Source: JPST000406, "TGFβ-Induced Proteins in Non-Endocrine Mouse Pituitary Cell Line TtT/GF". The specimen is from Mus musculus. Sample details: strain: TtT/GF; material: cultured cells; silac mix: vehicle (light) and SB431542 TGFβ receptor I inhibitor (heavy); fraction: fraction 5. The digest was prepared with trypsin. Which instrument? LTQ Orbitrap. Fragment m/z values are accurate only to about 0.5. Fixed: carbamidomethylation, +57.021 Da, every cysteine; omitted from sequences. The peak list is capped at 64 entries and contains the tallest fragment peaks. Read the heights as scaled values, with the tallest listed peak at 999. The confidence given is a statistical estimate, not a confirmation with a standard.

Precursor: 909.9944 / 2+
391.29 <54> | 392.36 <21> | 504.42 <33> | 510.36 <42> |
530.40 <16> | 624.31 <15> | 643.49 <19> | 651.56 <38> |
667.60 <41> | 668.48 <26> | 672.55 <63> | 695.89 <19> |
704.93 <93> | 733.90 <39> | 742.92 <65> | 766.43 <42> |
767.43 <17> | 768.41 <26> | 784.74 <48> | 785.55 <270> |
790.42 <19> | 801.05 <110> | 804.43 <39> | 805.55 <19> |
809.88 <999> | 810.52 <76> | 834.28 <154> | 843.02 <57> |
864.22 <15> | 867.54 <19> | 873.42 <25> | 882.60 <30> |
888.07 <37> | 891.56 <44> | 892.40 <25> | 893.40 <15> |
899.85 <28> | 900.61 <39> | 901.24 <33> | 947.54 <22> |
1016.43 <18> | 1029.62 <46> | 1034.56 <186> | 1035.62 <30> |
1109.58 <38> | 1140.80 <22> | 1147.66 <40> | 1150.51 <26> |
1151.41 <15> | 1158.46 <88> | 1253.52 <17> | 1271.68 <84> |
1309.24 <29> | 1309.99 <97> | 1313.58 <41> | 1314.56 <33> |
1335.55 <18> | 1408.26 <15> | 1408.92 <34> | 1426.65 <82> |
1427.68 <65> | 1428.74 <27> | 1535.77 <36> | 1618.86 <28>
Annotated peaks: y13^2 (809.88), y6 (785.55), b9 (1034.56), b14^2 (834.28), y13-18^2 (801.05), b11 (1309.99), y11^2 (704.93), y9 (1158.46), y10 (1271.68), y5 (672.55), y8 (1029.62), a8 (891.56), y4 (510.36), b10 (1147.66), y7 (900.61), b13 (1535.77), y11 (1408.92), prec-18^2 (901.24), y7-18 (882.60), b9 M+1 (1035.62), y13 (1618.86), b7 (790.42), b6-18 (643.49), b5-18 (530.40)
Rank 1: TVPLHLEEDIR[+6.0201]PEMK[+6.0201] (prob. 99%)
Modified residues: a heavy SILAC label on R11 and a heavy SILAC label on K15
Calculated monoisotopic mass: 1817.9748 Da
Precursor error: -0.3 ppm
Bonds covered: 11 of 14
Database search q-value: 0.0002
From protein: Acyl-CoA desaturase 1 (Scd1, P13516)
Taxon: Mus musculus
Measured neutral mass: 1817.974 Da
Residues whose order the peaks leave open: T1-V2, P3-L4, P12-E13